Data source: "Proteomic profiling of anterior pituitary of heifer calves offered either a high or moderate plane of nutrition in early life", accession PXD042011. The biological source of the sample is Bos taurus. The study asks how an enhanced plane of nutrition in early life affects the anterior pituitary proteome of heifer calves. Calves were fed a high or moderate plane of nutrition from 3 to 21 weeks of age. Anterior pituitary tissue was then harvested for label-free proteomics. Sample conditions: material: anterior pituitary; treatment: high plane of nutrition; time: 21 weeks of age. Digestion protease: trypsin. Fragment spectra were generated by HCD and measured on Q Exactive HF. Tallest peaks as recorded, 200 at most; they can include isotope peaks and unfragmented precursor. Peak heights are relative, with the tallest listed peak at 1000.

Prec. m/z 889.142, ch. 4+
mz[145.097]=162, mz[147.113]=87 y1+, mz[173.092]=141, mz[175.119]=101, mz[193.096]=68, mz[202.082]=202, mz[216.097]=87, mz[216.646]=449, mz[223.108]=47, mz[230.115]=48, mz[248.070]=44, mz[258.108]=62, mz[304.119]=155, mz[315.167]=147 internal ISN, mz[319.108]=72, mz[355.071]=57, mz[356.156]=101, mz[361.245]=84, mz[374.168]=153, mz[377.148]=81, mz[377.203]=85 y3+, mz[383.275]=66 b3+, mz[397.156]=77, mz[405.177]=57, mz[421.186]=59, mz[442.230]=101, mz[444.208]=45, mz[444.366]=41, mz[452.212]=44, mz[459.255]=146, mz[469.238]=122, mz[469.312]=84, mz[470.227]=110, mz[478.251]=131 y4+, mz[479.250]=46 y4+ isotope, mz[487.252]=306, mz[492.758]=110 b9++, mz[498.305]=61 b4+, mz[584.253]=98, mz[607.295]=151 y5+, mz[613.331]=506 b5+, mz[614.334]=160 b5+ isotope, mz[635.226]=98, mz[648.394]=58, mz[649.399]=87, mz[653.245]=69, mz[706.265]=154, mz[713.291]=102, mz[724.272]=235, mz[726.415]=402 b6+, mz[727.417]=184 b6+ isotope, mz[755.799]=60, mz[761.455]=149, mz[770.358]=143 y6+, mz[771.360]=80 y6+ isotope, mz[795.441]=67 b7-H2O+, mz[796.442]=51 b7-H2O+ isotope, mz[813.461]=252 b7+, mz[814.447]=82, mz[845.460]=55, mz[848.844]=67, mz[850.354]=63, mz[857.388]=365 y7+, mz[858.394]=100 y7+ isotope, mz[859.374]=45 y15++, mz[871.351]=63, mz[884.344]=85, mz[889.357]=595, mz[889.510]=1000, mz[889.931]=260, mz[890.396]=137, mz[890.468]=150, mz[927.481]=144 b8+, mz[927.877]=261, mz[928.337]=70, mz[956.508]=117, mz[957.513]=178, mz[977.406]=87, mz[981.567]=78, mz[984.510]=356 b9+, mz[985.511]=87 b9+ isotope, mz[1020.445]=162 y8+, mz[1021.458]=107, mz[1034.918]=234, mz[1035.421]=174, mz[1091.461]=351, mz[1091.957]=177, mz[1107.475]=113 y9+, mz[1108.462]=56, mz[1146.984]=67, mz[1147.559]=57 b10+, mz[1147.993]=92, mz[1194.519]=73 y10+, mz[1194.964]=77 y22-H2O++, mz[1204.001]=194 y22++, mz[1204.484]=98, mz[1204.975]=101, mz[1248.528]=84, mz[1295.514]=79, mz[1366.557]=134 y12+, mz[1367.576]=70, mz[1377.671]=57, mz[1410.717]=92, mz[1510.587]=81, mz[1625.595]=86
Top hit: RLLDDISNGYDDSEEGGHTLGDSSYSYETTEK (confidence 99%)
Monoisotopic mass: 3552.5288 Da | Matched intensity: 32% | Taxon: Bos taurus | Order taken from the database: R1-L3, D11-G17, H18-L20, G21-D22, T30-E31
Probably co-isolated: TASNIIDVSAADSQGMEQHEYMDR, 3+, precursor 890.06. Ions: 173.092 is b2+, 175.119 is y1+, 374.168 is b4+, 421.186 is y3+, 487.252 is b5+, 584.253 is y4+, 713.291 is y5+, 850.354 is y6+, 1295.514 is y10+